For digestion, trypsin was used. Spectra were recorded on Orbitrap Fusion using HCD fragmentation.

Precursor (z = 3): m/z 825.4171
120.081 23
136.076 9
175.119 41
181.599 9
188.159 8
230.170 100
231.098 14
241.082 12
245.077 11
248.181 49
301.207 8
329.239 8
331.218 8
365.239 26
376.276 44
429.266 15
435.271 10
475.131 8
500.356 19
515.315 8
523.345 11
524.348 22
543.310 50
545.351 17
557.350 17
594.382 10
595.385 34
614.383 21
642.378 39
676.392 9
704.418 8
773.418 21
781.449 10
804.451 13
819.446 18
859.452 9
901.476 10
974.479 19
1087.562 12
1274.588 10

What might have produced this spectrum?
[TMT6plex]-AQNVMQEEDLIDEDDILVR (high)

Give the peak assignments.
175.119 [y1+] | 230.170 [intact tag] | 301.207 [b1+] | 429.266 [b2+] | 475.131 [internal-DEDD] | 500.356 [y4+] | 515.315 [a3+] | 543.310 [b3+] | 614.383 [a4+] | 642.378 [b4+] | 773.418 [b5+] | 859.452 [y7+] | 901.476 [b6+] | 974.479 [y8+] | 1087.562 [y9+] | 1274.588 [b9+]

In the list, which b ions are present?
b1, b2, b3, b4, b5, b6 and b9.